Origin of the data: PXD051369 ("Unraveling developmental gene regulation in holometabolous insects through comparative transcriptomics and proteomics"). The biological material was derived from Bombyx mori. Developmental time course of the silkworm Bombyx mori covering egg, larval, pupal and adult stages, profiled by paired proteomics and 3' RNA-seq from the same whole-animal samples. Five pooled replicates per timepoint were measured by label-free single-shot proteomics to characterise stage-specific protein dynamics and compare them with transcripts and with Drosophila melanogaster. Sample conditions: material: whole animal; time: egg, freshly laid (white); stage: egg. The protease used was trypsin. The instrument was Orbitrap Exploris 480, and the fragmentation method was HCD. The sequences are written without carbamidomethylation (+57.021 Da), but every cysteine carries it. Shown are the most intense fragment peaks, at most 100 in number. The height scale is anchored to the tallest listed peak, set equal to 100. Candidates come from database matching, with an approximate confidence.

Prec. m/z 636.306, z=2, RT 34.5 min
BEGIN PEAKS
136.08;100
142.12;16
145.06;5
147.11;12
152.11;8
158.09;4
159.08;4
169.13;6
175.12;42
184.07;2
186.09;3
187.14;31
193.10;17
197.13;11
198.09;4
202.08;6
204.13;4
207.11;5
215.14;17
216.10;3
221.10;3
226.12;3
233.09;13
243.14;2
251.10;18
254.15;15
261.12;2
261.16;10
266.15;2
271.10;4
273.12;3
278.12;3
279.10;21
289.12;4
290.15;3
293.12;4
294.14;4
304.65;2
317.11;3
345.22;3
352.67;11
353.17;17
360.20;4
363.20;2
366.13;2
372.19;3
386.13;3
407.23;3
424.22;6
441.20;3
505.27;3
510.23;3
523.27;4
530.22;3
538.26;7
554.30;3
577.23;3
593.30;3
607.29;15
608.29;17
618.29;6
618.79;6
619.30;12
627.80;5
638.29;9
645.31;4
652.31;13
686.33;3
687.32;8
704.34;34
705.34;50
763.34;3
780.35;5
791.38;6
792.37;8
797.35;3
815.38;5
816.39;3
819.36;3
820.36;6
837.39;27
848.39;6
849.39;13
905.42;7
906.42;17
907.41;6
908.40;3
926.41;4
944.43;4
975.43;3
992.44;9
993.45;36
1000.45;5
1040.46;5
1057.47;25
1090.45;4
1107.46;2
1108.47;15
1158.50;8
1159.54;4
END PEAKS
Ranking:
1. LTGYGQNNYNK (high)
PTMs: none
Calculated mass: 1270.5942 Da
Backbone bonds with an ion: 9 of 10
Source protein: Alpha-methylacyl-CoA racemase (A0A8R2AKG7)
Protein positions: 106-116
Organism: Bombyx mori
Stretches of unproven order: G5-Q6
Fragment matches: 147.11 y1 | 261.16 y2 | 424.22 y3 | 538.26 y4 | 652.31 y5 | 837.39 y7 | 1000.45 y8 | 1057.47 y9 | 1158.50 y10 | 215.14 b2 | 848.39 b8 | 763.34 y6-NH3 | 820.36 y7-NH3 | 1040.46 y9-NH3 | 197.13 b2-H2O | 254.15 b3-H2O | 993.45 b9-H2O | 1108.47 b10-NH3 | 187.14 a2 | 627.80 parent-NH3 2+ | 278.12 internal-GYG | 136.08 Imm-Y
Further peaks fit a co-eluting peptide: YDSGGSPPGYDR (2+), giving 175.12 y1 | 279.10 b2 | 290.15 y2 | 366.13 b3 | 510.23 y4 | 607.29 y5 | 704.34 y6 | 905.42 y9 | 992.44 y10